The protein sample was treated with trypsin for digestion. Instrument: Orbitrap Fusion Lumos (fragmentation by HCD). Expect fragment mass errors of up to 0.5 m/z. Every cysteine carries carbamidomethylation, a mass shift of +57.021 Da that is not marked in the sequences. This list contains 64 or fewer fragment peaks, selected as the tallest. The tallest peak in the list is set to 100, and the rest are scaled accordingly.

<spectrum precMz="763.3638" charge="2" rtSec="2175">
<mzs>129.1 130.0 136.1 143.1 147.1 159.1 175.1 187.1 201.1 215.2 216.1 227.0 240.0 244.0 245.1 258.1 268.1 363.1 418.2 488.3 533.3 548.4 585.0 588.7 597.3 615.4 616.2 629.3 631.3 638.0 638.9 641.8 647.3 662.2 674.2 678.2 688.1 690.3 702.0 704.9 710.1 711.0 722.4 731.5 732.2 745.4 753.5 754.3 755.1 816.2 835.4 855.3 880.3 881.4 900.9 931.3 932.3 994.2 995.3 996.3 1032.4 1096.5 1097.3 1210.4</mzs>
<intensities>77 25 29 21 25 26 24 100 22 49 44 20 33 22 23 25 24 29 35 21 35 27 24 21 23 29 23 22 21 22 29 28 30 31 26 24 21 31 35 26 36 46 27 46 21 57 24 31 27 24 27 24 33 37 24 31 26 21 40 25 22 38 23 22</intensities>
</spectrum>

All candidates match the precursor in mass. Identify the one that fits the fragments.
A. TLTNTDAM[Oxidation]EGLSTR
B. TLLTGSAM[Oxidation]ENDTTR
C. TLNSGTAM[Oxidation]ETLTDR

Final answer: A, TLTNTDAM[Oxidation]EGLSTR.

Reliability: near certain, 99%
Fragment matches: y1+ at 175.1, a2+ at 187.1, b2+ at 215.2, y2-H2O+ at 258.1, y3+ at 363.1, y5+ at 533.3, b6-NH3+ at 629.3, y6+ at 662.2, p-H2O++ at 754.3, y8+ at 880.3, y9+ at 995.3, y9+ M+1 at 996.3, b10-H2O+ at 1032.4, y10+ at 1096.5, y10+ M+1 at 1097.3, y11+ at 1210.4